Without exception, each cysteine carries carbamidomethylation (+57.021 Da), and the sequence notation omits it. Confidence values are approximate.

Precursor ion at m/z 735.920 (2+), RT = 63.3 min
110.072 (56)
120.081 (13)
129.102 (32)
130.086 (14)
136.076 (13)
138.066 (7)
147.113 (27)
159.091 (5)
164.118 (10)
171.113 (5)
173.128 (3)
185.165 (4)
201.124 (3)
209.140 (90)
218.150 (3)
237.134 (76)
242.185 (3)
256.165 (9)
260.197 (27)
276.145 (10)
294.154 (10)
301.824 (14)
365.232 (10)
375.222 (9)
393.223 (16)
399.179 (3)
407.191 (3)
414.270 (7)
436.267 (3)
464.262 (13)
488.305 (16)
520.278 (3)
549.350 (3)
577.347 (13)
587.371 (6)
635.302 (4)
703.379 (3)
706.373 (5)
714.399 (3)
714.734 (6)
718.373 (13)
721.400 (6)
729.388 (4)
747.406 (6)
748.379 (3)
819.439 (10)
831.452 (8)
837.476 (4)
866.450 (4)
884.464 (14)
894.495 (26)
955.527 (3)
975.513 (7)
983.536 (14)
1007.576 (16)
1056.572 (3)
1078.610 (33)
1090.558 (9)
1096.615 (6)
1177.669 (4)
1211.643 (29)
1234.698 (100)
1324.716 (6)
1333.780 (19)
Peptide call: HVGVAIGSYVLDLK
Reliability: confident, 99%
Mods: none; Chemical formula: C68H111N17O19; Backbone bonds with an ion: 13 of 13; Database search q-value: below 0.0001; Protein match: Fumarylacetoacetase (SMACR_03257, A0A8S9A425); Location: 33-46; Taxon: Sordaria macrospora
Marked peaks:
y12	1234.70
a2	209.14
b2	237.13
H immonium	110.07
y10	1078.61
y1-H2O	129.10
b12	1211.64
y2	260.20
y1	147.11
y8	894.50
y13	1333.78
b4	393.22
y4	488.31
y9	1007.58
b9	884.46
b10	983.54
y1-NH3	130.09
b6	577.35
Y immonium	136.08
b5	464.26
b3	294.15
a4	365.23
b3-H2O	276.15
y3	375.22
VGV internal	256.17
b13	1324.72
y5	587.37
b8	721.40
b11	1096.62
VA internal	171.11
b9-H2O	866.45
y11	1177.67
y7	837.48
a6	549.35
b8-H2O	703.38
GSYV internal	407.19
y2-H2O	242.19
a5	436.27

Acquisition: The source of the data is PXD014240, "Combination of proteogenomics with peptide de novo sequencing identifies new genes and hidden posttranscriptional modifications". The sample comes from Sordaria macrospora. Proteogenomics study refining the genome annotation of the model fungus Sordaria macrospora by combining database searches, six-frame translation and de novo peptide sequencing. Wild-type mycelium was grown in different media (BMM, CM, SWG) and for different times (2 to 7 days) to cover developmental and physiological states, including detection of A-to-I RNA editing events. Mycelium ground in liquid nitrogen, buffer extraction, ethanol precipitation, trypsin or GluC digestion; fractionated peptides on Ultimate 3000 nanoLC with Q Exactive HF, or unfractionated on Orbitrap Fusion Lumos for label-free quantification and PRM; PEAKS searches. The sample: strain: R19027 (wild type); genotype: wild type; genome: PRJNA391581; material: mycelium; time: 7 days; medium: BMM liquid medium; method: trypsin digestion, pH 8. The protease here was trypsin.